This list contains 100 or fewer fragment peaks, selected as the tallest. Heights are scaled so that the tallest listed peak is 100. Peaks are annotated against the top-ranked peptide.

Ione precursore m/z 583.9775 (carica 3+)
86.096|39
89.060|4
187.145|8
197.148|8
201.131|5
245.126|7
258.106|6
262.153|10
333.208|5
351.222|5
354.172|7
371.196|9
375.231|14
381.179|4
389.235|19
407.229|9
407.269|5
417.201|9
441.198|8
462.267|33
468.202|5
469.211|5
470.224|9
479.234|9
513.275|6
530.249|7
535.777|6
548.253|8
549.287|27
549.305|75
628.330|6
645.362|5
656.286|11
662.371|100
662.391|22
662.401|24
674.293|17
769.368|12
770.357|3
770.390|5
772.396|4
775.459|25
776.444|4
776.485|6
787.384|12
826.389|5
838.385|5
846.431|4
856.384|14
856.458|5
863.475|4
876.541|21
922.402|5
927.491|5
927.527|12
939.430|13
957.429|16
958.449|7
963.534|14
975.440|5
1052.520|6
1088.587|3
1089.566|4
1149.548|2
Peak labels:
* 86.10 = imm(L/I)
* 245.13 = y2-NH3
* 258.11 = b2
* 262.15 = y2
* 354.17 = b3-NH3
* 371.20 = b3
* 375.23 = y3
* 417.20 = internal-ELSS
* 441.20 = b4-NH3
* 462.27 = y4
* 549.31 = y5
* 645.36 = y6-NH3
* 656.29 = b6-H2O
* 662.39 = y6
* 674.29 = b6
* 769.37 = b7-H2O
* 770.36 = b7-NH3
* 775.46 = y7
* 787.38 = b7
* 958.45 = b9-NH3
* 963.53 = y9
Candidates, best first:
#1 QELSSELSTLLSSLSR (99%)
Modifications: none
Calculated mass: 1748.9156 Da
Precursor error: -2.8 ppm
Bonds covered: 10 of 15
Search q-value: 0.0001
Protein: Nucleoporin NUP188 (NUP188, Q5SRE5)
Residues: 1685-1700
Taxon: Homo sapiens
Neutral mass: 1748.911 Da

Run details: Derived from Homo sapiens. Recorded for this sample: strain: 585A1 induced pluripotent stem cell line; material: cells. Peptides were produced with trypsin as the protease. The spectra were recorded on TripleTOF 5600.